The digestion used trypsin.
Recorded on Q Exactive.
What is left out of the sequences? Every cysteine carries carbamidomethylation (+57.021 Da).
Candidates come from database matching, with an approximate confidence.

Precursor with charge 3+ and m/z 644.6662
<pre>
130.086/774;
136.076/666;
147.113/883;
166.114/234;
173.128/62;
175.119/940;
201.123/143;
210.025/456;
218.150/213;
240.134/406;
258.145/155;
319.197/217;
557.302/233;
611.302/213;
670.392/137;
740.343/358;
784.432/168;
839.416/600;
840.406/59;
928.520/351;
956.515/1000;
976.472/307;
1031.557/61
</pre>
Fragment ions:
b9	956.515
y1	147.113
y1-NH3	130.086
immonium Y	136.076
y7	839.416
y6	740.343
a9	928.520
y8	976.472
b5	557.302
y3	319.197
y2	218.150
y5	611.302
b7	784.432
y2-NH3	201.123
b6	670.392
Ranking:
1) ERGITINTAHVEYETAK, probability 0.99
Mods: none; Chemical formula: C83H134N24O29; Calculated monoisotopic mass: 1930.9749 Da; Precursor error: +1.0 ppm; Cleavages seen: 10 of 16; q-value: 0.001; Precursor neutral mass: 1930.977 Da; Stretches of unproven order: E1-T5, T8-A9, Y13-E14